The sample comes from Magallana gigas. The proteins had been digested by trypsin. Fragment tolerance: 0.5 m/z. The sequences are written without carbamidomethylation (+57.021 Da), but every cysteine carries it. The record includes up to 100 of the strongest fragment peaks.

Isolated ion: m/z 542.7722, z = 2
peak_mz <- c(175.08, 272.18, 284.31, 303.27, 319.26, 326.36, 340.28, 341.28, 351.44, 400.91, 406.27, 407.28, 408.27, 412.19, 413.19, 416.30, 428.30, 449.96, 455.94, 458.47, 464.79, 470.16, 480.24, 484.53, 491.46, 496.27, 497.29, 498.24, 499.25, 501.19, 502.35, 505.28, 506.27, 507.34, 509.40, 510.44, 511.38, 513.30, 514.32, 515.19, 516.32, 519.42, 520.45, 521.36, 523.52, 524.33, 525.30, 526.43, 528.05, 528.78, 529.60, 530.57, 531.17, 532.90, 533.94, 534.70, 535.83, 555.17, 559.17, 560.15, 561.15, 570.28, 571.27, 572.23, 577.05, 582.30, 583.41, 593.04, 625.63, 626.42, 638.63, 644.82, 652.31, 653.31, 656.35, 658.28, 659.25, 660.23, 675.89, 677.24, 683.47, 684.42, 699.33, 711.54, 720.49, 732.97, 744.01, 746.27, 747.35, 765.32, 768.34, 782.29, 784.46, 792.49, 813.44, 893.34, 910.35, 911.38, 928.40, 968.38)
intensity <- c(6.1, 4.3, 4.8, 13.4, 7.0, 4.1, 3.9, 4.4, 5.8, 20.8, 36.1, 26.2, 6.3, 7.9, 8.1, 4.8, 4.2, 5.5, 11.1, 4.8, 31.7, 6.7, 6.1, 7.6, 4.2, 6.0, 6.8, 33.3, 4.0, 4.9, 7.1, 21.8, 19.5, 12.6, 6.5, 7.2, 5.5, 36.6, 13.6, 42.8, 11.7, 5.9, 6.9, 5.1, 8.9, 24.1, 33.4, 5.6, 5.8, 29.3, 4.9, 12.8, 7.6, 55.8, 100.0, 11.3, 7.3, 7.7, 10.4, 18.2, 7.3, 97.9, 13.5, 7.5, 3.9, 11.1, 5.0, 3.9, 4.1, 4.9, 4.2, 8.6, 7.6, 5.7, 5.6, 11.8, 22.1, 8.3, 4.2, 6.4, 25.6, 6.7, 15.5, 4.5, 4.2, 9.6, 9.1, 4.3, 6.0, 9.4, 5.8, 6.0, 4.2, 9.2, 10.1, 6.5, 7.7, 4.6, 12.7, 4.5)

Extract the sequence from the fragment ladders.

The precursor at m/z 542.7722, charge 2+, has a neutral mass of 1083.530 Da.

y fragments, read from the C-terminus, starting with one water and one proton (19.018):
y1 175.08: +156.06 = R
y2 303.27: +128.19 = K/Q
y3 416.30: +113.03 = L/I
y4 513.30: +97.00 = P
y5 570.28: +56.98 = G
y6 699.33: +129.05 = E
y7 813.44: +114.11 = N
y8 928.40: +114.96 = D
Spacing between the final y ion and MH+: 156.14 = a gap, perhaps R, or G + V

b ladder (N-terminus first), start = proton (1.007):
b ion 272.18: +271.17 = a gap, perhaps D + R
b ion 515.19: +243.01 = a gap, perhaps D + K/Q, or E + N, or G + W, or R + S
b ion 572.23: +57.04 = G
b ion 782.29: +210.06 = a gap, perhaps L/I + P
b ion 910.35: +128.06 = K/Q
From the final b ion to the whole peptide (MH+ minus water): 156.18 = R

These singly charged ions give only part of the sequence: [156.14 Da]DNEGPL(K/Q)R. L = Leu or Ile.

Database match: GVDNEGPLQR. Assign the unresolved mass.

The gap of 156.14 is GV, calculated 156.090.
The whole peptide comes to 1083.531 Da, against 1083.530 measured.

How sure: 99%
Peaks accounted for:
mz,ion
175.08,y(1)
272.18,b(3)
303.27,y(2)
416.30,y(3)
464.79,y(8)++
496.27,y(4)-NH3
513.30,y(4)
514.32,y(4) iso1
515.19,b(5)
516.32,b(5) iso1
533.94,prec-H2O++
555.17,b(6)-NH3
570.28,y(5)
571.27,y(5) iso1
572.23,b(6)
652.31,b(7)-NH3
699.33,y(6)
765.32,b(8)-NH3
782.29,b(8)
813.44,y(7)
893.34,b(9)-NH3
910.35,b(9)
928.40,y(8)